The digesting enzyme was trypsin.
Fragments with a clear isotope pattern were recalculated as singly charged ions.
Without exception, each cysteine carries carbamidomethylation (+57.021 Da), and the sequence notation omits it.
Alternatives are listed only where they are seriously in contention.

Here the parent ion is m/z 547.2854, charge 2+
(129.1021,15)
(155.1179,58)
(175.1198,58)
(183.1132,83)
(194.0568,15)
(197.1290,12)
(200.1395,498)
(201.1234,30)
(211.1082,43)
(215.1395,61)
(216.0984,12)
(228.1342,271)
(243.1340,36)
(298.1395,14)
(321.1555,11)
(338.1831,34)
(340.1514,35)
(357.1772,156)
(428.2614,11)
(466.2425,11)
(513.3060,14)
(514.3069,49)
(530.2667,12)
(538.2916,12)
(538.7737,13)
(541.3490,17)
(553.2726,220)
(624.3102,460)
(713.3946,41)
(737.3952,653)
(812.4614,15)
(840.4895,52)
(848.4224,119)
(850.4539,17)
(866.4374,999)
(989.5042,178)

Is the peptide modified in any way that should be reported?
Nope.

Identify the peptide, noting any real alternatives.
NLELASQYR 99%

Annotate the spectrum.
* 866.4374 = y7
* 737.3952 = y6
* 200.1395 = a2
* 624.3102 = y5
* 228.1342 = b2
* 553.2726 = y4
* 357.1772 = b3
* 848.4224 = y7-H2O
* 215.1395 = int. LE-CO
* 175.1198 = y1
* 211.1082 = b2-NH3
* 243.1340 = int. LE
* 340.1514 = b3-NH3
* 338.1831 = y2
* 538.7737 = prec-NH3++
* 216.0984 = int. SQ
* 466.2425 = y3
* 321.1555 = y2-NH3

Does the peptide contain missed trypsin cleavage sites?
None present.